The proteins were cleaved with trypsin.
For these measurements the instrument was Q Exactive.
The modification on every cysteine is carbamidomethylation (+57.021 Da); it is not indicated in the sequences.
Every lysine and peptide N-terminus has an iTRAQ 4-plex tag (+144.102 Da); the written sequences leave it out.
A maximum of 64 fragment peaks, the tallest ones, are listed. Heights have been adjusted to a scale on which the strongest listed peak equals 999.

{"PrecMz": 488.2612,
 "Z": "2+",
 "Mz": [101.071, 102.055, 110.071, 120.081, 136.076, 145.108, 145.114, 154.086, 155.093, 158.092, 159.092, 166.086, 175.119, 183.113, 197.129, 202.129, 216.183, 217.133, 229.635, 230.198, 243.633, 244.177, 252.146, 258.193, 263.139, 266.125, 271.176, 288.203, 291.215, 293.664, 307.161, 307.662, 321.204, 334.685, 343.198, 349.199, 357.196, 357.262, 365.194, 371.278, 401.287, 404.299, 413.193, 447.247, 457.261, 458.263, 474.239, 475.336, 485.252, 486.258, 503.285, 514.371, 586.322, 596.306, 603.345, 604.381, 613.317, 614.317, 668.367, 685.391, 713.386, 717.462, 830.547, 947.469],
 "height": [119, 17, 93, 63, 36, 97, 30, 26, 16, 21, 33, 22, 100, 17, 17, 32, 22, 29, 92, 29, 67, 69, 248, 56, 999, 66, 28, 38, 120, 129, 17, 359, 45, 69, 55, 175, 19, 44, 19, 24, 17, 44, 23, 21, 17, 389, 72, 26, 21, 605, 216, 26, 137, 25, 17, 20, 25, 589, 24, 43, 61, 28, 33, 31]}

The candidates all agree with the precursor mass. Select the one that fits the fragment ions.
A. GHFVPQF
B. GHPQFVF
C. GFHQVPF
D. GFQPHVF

C

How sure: very likely
Assignments: 101.071 (Imm-Q), 110.071 (Imm-H), 120.081 (Imm-F), 145.108 (cleaved tag), 166.086 (y1), 197.129 (int VP), 202.129 (b1), 263.139 (y2), 266.125 (int HQ), 307.662 (b4++), 321.204 (a2), 349.199 (b2), 357.196 (b5++), 365.194 (int HQV), 413.193 (int FHQ), 458.263 (a3), 486.258 (b3), 586.322 (a4), 596.306 (b4-H2O), 614.317 (b4), 685.391 (a5), 713.386 (b5)